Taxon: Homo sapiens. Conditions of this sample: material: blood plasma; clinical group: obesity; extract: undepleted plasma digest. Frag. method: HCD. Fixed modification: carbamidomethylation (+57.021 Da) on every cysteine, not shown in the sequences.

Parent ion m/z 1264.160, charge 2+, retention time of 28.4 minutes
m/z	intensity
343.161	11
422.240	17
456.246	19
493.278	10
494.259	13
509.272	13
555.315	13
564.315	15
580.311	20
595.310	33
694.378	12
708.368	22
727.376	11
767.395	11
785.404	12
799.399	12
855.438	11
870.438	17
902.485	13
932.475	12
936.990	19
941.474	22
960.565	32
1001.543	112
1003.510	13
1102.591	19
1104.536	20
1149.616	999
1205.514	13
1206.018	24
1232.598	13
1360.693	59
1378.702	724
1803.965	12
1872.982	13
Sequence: VCVLAHHFGKEFTPPVQAAYQK, 90%
Chemical formula: C117H175N31O30S
Theoretical neutral mass: 2526.2842 Da
Matched intensity: 43%
Backbone bonds with an ion: 6 of 21
Protein: Hemoglobin subunit beta (HBB, P68871)
Location: 112-133
Stretches of unproven order: V1-K10, E11-F12, P14-V16, A19-K22
Matched peaks:
343.161	11	none
422.240	17	internal PPVQ
456.246	19	none
493.278	10	internal PPVQA
494.259	13	none
509.272	13	y4
555.315	13	none
564.315	15	internal PPVQAA
580.311	20	y5
595.310	33	none
694.378	12	none
708.368	22	y6
727.376	11	none
767.395	11	none
785.404	12	none
799.399	12	b7-H2O
855.438	11	none
870.438	17	none
902.485	13	none
932.475	12	none
936.990	19	none
941.474	22	none
960.565	32	none
1001.543	112	y9
1003.510	13	none
1102.591	19	y10
1104.536	20	none
1149.616	999	none
1205.514	13	none
1206.018	24	none
1232.598	13	none
1360.693	59	y12-H2O
1378.702	724	y12
1803.965	12	none
1872.982	13	none